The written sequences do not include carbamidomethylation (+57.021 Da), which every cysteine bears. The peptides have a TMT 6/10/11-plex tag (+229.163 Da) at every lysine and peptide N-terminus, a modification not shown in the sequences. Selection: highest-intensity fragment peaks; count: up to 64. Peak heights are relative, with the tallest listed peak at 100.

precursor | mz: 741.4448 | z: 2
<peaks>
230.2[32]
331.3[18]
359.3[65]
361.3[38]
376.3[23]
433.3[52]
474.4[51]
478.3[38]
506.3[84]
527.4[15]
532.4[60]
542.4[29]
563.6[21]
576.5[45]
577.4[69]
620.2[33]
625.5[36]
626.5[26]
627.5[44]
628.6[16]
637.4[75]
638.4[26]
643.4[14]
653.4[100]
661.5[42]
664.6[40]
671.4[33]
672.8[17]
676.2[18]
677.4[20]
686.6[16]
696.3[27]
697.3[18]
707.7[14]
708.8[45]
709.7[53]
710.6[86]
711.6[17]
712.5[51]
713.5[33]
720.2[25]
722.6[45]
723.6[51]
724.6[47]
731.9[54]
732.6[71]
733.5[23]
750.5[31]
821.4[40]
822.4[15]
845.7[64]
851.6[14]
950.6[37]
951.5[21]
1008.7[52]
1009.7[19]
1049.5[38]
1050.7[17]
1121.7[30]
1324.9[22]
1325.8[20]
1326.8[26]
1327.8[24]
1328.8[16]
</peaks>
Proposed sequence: MLYLAEVGK (very high)
PTMs: only the fixed ones; Chemical formula: C63[13C]8H118N12[15N]2O17S; Share of listed intensity explained: 33%; Bond coverage: 8 of 8; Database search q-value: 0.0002; Residues the ladder does not order: none
Ion assignments:
331.3	y4++
361.3	b1
376.3	y1
433.3	y2
474.4	b2
532.4	y3
637.4	b3
638.4	b3 M+1
643.4	y4-H2O
661.5	y4
750.5	b4
821.4	b5
822.4	b5 M+1
845.7	y6
950.6	b6
951.5	b6 M+1
1008.7	y7
1009.7	y7 M+1
1049.5	b7
1050.7	b7 M+1
1121.7	y8

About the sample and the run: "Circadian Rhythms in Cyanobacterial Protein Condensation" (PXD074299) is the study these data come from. Species sampled: Synechococcus elongatus PCC 7942 = FACHB-805. Sample details: strain: PCC 7942; time: dusk; extract: insoluble pellet fraction. Protease used: trypsin. Instrument used: Orbitrap Fusion Lumos. Fragmentation used: CID. The fragment scans are low resolution (about ±0.5 m/z).